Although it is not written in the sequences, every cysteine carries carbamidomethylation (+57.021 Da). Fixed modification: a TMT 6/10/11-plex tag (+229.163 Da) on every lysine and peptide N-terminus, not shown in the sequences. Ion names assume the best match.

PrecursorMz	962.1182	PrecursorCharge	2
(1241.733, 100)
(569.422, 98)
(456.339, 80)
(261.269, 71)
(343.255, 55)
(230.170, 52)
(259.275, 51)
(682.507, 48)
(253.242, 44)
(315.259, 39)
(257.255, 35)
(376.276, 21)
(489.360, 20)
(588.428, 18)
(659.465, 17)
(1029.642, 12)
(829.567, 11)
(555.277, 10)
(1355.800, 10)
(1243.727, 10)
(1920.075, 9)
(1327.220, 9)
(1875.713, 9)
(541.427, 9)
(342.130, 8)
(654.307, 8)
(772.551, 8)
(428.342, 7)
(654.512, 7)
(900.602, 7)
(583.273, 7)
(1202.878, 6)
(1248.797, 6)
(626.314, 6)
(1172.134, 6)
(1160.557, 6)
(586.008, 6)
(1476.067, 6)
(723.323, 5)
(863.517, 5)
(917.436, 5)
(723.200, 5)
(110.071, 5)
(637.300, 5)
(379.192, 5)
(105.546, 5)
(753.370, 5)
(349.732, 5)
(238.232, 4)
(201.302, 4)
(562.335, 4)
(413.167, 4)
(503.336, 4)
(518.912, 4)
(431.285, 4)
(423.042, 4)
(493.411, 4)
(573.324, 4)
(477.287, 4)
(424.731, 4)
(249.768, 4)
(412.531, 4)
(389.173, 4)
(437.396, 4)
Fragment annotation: 376.276 (y1 +K), 489.360 (y2 +L), 588.428 (y3 +V), 659.465 (y4 +A), 772.551 (y5 +L), 829.567 (y6 +G), 900.602 (y7 +A), 1029.642 (y8 +E), 1241.733 (y10 +PD), 343.255 (b1 +I), 456.339 (b2 +I), 569.422 (b3 +I), 682.507 (b4 +I), 315.259 (a1), 428.342 (a2), 541.427 (a3), 654.512 (a4), 342.130 (PDE internal), 413.167 (PDEA internal), 583.273 (PDEAGL internal), 230.170 (cleaved tag)
Rank 1: IIIIPDEAGLAVLK (99%)
Mass error: -0.2 ppm | Cleavages seen: 12 of 13 | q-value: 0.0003

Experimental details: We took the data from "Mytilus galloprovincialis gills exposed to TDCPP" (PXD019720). The sample comes from Mytilus galloprovincialis. Experimental condition: run type: fraction series; material: gills; mixed conditions: control, solvent control (acetone) and TDCPP 10 µg/L at 7 and 28 days; extract: high pH reversed-phase peptide fraction; fraction: fraction 6. The proteins underwent trypsin digestion. Tandem mass spectra were obtained on LTQ Orbitrap Elite.